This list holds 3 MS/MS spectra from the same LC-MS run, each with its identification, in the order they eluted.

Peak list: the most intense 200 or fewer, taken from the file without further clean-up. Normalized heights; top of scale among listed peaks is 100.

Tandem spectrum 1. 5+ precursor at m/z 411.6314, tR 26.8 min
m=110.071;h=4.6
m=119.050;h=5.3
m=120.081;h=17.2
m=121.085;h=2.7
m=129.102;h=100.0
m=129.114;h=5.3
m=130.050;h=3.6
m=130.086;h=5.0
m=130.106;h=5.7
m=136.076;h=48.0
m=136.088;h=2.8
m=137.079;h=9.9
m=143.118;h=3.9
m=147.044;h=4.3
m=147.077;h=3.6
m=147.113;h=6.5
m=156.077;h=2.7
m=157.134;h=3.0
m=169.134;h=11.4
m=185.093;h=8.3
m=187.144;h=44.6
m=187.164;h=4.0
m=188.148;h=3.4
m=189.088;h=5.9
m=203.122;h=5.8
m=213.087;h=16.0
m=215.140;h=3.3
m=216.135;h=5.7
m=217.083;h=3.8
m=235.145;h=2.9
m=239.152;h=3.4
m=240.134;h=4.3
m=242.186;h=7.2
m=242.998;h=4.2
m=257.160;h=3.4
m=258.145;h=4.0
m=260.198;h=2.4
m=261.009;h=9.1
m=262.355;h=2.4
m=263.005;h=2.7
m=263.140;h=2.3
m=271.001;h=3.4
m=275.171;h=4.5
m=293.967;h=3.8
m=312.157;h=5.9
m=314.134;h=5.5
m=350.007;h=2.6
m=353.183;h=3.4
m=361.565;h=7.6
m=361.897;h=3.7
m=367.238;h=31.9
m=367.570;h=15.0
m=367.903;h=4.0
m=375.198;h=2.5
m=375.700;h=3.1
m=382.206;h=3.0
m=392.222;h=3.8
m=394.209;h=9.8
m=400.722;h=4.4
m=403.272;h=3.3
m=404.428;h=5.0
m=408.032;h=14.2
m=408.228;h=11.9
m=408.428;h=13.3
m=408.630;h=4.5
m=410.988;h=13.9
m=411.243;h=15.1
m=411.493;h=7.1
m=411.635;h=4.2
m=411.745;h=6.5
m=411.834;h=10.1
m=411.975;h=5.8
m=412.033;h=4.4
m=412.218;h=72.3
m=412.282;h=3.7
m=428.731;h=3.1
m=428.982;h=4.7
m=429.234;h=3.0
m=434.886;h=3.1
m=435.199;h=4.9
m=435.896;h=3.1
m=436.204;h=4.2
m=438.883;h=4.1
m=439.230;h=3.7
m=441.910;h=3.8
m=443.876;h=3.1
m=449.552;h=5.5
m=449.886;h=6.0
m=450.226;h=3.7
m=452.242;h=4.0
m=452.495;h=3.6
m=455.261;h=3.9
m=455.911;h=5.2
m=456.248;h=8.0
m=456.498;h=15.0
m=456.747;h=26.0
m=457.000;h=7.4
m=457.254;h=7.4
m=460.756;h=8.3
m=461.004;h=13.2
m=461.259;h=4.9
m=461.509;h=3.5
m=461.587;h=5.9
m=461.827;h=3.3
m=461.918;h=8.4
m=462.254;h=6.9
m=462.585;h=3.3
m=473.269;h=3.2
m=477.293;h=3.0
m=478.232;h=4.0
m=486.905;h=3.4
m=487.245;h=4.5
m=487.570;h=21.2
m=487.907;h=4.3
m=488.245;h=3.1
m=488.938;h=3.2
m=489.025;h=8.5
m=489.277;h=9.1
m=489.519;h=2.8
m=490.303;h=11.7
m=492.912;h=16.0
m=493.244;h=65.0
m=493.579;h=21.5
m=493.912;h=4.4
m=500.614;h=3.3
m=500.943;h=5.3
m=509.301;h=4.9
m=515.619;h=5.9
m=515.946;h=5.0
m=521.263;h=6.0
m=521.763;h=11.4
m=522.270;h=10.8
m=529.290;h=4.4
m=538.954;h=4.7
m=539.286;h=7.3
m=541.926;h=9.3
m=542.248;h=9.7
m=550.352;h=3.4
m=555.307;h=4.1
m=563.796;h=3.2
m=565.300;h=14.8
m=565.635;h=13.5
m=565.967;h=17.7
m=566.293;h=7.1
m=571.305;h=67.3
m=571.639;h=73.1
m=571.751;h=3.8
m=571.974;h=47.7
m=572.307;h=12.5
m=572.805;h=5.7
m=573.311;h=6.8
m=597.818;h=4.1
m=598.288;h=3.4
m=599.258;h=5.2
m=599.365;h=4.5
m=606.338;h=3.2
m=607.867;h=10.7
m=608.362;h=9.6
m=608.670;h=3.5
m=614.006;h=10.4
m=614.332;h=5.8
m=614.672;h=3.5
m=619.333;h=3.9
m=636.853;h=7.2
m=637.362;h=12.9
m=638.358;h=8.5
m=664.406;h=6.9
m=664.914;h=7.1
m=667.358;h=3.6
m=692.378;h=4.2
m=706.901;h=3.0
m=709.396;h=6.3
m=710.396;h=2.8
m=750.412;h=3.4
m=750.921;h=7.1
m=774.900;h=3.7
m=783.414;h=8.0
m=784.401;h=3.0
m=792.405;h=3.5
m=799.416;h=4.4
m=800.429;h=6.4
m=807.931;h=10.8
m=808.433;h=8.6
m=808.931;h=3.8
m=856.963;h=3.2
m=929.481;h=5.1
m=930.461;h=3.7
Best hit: TIKPDVQKSKEYFSKQK
Confidence: secure
Neutral mass: 2053.121 Da
Fragment assignments:
120.081 → imm(F)
121.085 → imm(F) iso1
129.102 → y1-H2O
130.086 → y1-NH3
136.076 → imm(Y)
137.079 → imm(Y) iso1
147.113 → y1
187.144 → a2
188.148 → a2 iso1
215.140 → b2
257.160 → y2-H2O
258.145 → y2-NH3
275.171 → y2
312.157 → internal PDV
382.206 → y9³⁺
400.722 → y6²⁺
403.272 → y3
408.032 → p-H2O⁵⁺
408.228 → p-NH3⁵⁺
408.428 → p-NH3⁵⁺ iso1
408.630 → p-NH3⁵⁺ iso2
411.635 → p⁵⁺
411.834 → p⁵⁺ iso1
412.033 → p⁵⁺ iso2
473.269 → b12³⁺
490.303 → y4
500.614 → y12³⁺
529.290 → y8²⁺
538.954 → y13³⁺
539.286 → y13³⁺ iso1
555.307 → b5
563.796 → y9-H2O²⁺
571.305 → y14³⁺
571.639 → y14³⁺ iso1
571.974 → y14³⁺ iso2
572.307 → y14³⁺ iso3
614.006 → y15³⁺
619.333 → b11-NH3²⁺
636.853 → y10²⁺
637.362 → y5
692.378 → y11-NH3²⁺
709.396 → b12²⁺
750.412 → y12²⁺
783.414 → y6-NH3
799.416 → y13-NH3²⁺
800.429 → y6
807.931 → y13²⁺
808.433 → y13²⁺ iso1
808.931 → y13²⁺ iso2
929.481 → y7

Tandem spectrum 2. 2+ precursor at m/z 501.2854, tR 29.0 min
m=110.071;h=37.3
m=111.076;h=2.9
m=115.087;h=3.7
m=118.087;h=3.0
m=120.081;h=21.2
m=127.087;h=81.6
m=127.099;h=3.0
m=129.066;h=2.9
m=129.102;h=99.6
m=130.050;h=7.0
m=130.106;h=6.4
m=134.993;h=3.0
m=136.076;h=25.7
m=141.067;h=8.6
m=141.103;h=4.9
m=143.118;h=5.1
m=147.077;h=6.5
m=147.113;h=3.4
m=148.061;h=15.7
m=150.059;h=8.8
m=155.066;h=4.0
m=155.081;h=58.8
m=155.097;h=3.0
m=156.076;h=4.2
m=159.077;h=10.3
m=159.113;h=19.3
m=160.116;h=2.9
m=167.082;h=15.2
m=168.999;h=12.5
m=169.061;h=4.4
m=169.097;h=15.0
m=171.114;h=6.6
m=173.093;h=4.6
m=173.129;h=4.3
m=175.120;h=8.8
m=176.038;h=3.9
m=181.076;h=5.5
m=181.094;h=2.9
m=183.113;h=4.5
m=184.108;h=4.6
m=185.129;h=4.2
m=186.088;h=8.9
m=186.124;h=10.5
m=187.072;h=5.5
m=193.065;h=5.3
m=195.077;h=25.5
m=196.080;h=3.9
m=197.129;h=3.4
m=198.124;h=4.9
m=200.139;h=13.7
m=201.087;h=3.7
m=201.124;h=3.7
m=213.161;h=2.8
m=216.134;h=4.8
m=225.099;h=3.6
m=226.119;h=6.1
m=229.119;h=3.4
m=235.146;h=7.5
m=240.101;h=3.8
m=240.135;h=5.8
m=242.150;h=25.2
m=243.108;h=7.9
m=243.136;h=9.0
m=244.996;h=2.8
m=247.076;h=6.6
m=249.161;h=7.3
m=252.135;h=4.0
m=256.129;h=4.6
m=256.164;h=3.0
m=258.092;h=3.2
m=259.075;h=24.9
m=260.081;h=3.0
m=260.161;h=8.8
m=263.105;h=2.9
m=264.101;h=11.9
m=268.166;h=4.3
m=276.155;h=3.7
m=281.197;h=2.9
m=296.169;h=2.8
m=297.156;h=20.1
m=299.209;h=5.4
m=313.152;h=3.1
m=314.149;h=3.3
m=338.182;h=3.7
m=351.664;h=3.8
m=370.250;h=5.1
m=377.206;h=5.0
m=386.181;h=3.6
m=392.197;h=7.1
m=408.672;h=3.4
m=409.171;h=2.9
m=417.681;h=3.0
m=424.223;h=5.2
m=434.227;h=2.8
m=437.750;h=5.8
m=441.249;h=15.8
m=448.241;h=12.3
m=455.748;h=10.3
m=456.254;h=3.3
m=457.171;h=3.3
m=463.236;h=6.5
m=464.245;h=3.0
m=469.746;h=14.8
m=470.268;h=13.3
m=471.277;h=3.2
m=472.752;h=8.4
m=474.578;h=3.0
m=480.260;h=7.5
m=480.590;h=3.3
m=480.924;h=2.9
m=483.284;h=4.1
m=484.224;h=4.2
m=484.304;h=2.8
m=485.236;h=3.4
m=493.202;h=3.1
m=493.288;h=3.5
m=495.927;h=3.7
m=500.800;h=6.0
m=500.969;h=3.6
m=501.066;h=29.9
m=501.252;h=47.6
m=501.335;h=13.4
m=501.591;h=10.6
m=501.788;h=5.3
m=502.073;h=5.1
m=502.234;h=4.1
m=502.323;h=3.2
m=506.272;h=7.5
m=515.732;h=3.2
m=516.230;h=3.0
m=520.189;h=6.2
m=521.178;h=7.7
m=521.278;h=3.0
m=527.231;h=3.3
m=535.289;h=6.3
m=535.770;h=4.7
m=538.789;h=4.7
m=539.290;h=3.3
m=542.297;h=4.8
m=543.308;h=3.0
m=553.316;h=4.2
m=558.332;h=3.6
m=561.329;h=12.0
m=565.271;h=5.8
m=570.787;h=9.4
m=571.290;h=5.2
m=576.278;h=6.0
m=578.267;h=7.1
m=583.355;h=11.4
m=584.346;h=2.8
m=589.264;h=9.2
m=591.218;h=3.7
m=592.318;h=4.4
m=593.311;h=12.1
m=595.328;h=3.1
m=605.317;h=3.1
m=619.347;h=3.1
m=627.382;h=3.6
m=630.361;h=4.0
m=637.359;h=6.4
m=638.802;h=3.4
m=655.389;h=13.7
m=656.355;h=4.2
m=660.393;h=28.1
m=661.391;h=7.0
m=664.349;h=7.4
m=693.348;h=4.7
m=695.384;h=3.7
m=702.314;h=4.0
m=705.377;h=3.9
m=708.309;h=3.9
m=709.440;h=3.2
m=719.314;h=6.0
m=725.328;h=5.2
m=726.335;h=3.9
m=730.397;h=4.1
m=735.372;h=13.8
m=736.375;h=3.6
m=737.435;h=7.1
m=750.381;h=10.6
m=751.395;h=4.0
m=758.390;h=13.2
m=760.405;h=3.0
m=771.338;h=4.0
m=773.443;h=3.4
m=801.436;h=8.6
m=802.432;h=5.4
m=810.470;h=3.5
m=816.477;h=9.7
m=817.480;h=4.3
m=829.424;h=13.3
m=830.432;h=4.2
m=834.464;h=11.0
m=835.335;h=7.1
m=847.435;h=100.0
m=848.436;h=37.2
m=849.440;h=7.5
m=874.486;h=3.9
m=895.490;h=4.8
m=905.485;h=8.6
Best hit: ANGVVLATEK
Confidence: probable
Neutral mass: 1000.556 Da
Fragment assignments:
129.102 → y1-H2O
130.106 → y1-H2O iso1
147.113 → y1
169.061 → b2-NH3
186.088 → b2
225.099 → b3-H2O
243.108 → b3
276.155 → y2
377.206 → y3
424.223 → b5-NH3
441.249 → b5
448.241 → y4
543.308 → y5-H2O
561.329 → y5
660.393 → y6
661.391 → y6 iso1
816.477 → y8
817.480 → y8 iso1
Apparently also in the isolation window: RVVDLM(ox)AHMASKE (3+, m/z 501.59): y1 148.061, y4 434.227, y5 565.271, b5 583.355, b6 730.397, b7 801.436

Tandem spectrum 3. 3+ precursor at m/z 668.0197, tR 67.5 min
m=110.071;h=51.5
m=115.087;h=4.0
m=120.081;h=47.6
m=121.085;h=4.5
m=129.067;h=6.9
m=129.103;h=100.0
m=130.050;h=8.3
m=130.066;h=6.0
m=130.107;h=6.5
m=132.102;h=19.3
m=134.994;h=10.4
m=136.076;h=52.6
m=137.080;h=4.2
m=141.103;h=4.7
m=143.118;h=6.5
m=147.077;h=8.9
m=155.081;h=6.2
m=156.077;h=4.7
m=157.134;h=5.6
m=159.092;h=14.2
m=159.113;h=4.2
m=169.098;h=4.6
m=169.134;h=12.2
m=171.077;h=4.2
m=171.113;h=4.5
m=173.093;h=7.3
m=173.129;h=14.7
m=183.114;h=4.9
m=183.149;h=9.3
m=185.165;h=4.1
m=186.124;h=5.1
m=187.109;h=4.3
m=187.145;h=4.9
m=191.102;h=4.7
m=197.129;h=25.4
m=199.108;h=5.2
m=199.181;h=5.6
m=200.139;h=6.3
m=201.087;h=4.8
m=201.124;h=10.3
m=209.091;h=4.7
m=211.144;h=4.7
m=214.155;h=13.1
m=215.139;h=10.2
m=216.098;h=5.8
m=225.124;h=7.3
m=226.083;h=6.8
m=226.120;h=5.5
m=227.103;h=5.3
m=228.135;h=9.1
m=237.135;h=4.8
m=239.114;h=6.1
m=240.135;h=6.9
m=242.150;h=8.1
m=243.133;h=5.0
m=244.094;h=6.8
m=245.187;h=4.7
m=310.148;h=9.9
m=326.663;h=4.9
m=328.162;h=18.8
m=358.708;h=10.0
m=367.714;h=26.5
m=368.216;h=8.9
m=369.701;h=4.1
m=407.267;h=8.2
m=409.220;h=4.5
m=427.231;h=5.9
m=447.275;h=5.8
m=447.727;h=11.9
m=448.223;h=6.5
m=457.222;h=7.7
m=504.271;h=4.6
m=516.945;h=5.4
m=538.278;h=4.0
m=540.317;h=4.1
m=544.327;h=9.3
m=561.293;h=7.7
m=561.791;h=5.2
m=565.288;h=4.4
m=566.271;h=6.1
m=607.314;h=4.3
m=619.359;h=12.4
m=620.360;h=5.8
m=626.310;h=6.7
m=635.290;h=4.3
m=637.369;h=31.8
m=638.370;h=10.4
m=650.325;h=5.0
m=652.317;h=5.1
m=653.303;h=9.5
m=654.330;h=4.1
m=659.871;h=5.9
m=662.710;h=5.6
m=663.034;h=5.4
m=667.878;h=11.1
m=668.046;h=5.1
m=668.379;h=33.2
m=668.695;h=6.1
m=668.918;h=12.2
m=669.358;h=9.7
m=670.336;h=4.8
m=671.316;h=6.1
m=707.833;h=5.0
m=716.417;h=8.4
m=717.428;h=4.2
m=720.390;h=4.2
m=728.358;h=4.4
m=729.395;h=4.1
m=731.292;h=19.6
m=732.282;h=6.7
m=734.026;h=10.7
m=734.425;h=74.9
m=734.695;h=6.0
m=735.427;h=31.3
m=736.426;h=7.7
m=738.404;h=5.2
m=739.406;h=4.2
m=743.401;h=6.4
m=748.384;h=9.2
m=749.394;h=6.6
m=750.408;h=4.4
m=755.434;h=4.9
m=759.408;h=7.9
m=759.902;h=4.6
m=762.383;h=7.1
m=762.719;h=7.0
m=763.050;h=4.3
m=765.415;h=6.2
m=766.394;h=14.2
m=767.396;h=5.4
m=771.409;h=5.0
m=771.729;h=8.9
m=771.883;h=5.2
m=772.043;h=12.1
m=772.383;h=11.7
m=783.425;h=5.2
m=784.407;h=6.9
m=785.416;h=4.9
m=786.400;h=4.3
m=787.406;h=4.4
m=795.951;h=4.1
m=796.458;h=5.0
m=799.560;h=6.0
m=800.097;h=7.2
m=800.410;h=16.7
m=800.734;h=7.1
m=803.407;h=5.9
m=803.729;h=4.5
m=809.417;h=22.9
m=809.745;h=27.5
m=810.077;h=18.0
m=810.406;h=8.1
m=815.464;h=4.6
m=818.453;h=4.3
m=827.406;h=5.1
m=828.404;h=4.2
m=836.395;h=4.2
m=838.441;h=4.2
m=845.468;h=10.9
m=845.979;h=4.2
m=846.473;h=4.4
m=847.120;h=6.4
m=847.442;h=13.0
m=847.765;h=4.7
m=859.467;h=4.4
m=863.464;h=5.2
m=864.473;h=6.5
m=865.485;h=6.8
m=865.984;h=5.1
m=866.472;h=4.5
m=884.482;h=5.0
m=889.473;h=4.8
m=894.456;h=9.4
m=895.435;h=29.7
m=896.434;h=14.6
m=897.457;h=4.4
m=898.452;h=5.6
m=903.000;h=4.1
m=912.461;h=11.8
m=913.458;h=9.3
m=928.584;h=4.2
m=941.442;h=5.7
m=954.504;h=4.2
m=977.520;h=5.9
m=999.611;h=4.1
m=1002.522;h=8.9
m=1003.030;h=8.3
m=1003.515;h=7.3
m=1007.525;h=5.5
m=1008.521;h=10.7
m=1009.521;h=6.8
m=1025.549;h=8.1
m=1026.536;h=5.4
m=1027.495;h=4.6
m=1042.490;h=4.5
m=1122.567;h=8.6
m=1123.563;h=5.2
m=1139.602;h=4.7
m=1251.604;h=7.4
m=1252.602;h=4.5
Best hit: QLGFHSIELNEPPLVHTA
Confidence: secure
Neutral mass: 2001.037 Da
Fragment assignments:
110.071 → imm(H)
120.081 → imm(F)
121.085 → imm(F) iso1
143.118 → internal LG-CO
171.113 → internal LG
173.093 → y2-H2O
173.129 → internal SI-CO
183.114 → internal SI-H2O
183.149 → internal PL-CO
191.102 → y2
199.108 → internal EP-CO
200.139 → internal LN-CO
201.124 → internal SI
209.091 → internal EP-H2O
211.144 → internal PL
214.155 → a2
215.139 → internal IE-CO
216.098 → internal NE-CO
225.124 → b2-NH3
226.083 → internal NE-H2O
227.103 → internal EP
228.135 → internal LN
237.135 → internal VH
239.114 → internal HT
242.150 → b2
243.133 → internal IE
244.094 → internal NE
310.148 → y3-H2O
326.663 → b6-H2O²⁺
328.162 → y3
358.708 → y7-H2O²⁺
367.714 → y7²⁺
368.216 → y7²⁺ iso1
407.267 → internal PPLV
409.220 → y4-H2O
427.231 → y4
447.275 → internal PLVH
447.727 → b8-H2O²⁺
448.223 → b8-NH3²⁺
504.271 → b9-H2O²⁺
540.317 → y5
544.327 → internal PPLVH
561.293 → b10-H2O²⁺
561.791 → b10-H2O²⁺ iso1
565.288 → b5-H2O
566.271 → b5-NH3
619.359 → y6-H2O
620.360 → y6-H2O iso1
626.310 → b11-NH3²⁺
637.369 → y6
638.370 → y6 iso1
652.317 → b6-H2O
653.303 → b6-NH3
670.336 → b6
716.417 → y7-H2O
734.425 → y7
735.427 → y7 iso1
736.426 → y7 iso2
765.415 → b7-H2O
766.394 → b7-NH3
767.396 → b7-NH3 iso1
783.425 → b7
845.468 → y8-H2O
846.473 → y8-H2O iso1
863.464 → y8
894.456 → b8-H2O
895.435 → b8-NH3
896.434 → b8-NH3 iso1
912.461 → b8
913.458 → b8 iso1
977.520 → y9
1007.525 → b9-H2O
1008.521 → b9-NH3
1009.521 → b9-NH3 iso1
1025.549 → b9
1122.567 → b10-NH3
1123.563 → b10-NH3 iso1
1139.602 → b10
1251.604 → b11-NH3
1252.602 → b11-NH3 iso1

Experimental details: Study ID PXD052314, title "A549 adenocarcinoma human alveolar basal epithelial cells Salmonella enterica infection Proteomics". The study's record names Escherichia coli and Homo sapiens. The sample: strain: A549; material: cells. Take into account that no protease digestion was applied to these peptides. Fragment spectra were generated by HCD and measured on Orbitrap Exploris 480.